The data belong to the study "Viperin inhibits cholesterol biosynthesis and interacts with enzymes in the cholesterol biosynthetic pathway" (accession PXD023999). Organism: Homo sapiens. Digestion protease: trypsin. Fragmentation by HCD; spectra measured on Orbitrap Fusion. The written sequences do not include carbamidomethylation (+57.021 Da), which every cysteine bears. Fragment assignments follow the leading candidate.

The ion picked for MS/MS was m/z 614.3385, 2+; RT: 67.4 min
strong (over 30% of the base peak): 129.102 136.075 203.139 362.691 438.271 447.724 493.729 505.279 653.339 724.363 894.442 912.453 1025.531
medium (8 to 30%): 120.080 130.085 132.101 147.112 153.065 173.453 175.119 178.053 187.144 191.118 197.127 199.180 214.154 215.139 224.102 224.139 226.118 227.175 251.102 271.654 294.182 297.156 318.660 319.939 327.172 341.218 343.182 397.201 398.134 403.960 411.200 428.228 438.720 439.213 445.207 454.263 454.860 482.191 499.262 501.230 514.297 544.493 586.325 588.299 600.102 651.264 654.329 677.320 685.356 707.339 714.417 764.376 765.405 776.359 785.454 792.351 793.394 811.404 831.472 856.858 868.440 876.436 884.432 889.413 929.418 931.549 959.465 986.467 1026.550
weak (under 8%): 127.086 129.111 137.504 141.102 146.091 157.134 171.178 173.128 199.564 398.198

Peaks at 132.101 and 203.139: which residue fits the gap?
Peak-to-peak difference 71.038; matches alanine (A), residue mass 71.037.

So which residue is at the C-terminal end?
L/I, leucine or isoleucine.

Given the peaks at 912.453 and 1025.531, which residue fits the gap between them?
The separation is 113.078, consistent with leucine or isoleucine (L/I) at residue mass 113.084.

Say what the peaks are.
y1	132.101
y2	203.139
b4-NH3	297.156
b7-NH3^2	318.660
b7^2	327.172
b8^2	362.691
b9-H2O^2	397.201
b5-NH3	411.200
b5	428.228
b10-H2O^2	447.724
b7	653.339
b8-NH3	707.339
b8	724.363
b9-H2O	793.394
b9	811.404
b10-H2O	894.442
b10	912.453
b11	1025.531

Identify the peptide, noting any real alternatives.
KGAGNPQASTLAL
Certainty: very strong

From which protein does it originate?
Treacle protein (TCOF1, Q13428), residues 1279 to 1291.

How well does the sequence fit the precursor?
Expected m/z 614.3382; deviation +0.4 ppm.